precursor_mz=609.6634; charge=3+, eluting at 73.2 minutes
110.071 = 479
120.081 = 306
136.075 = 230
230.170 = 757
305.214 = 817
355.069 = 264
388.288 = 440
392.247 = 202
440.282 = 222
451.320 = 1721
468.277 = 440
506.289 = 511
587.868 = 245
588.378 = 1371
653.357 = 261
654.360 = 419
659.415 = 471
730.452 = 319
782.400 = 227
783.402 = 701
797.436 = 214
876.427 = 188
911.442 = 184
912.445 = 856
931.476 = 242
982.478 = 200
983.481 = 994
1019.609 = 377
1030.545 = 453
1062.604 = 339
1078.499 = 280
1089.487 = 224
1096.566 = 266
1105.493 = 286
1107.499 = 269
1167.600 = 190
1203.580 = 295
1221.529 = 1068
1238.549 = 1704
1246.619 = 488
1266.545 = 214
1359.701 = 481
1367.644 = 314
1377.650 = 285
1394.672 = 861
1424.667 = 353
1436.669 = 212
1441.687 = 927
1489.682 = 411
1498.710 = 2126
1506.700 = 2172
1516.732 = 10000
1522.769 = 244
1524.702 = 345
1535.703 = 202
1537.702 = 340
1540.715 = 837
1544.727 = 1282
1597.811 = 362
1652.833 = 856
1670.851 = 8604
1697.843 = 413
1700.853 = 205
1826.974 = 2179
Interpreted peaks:
451.32 → y1 +K[TMTpro]
931.48 → y6
1030.55 → y7 +V
1246.62 → y9 +SE
1359.70 → y10 +L
468.28 → b1 +[TMTpro]-Y
797.44 → b4 +LSE
440.28 → a1
1826.97 → prec
136.08 → Imm-Y
305.21 → intact tag
Best candidate: [TMTpro]-YLSEVASGENK[TMTpro], carrying a sodium ion in place of a proton (+21.982 Da) at an undetermined site, probability 40%
Observed mass: 1825.968 Da

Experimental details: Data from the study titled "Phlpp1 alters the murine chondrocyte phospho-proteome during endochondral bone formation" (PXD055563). The sample derives from Mus musculus. Proteolytic enzyme: trypsin. Spectra from Orbitrap Fusion Lumos.